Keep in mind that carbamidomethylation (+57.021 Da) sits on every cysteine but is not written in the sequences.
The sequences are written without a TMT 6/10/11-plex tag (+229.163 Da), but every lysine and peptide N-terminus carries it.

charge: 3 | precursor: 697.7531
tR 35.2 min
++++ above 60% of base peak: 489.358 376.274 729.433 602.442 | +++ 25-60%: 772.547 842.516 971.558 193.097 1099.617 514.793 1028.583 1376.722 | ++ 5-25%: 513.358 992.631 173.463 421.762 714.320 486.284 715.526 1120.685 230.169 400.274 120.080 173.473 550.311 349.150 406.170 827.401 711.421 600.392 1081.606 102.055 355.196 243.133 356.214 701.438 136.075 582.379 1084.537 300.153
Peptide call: unidentified
Precursor neutral mass: 2090.237 Da

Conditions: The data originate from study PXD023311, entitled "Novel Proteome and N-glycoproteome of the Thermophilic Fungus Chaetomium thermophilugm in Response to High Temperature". The biological material was derived from Thermochaetoides thermophila. Sample conditions: strain: CGMCC 3.17990; material: mycelium; medium: CCM medium; time: 3 days growth; temperature: 30, 50 and 55 °C mixed in one TMT set; fraction: 13. Digestion of the proteins employed trypsin. Acquisition details: instrument Q Exactive Plus, fragmentation HCD.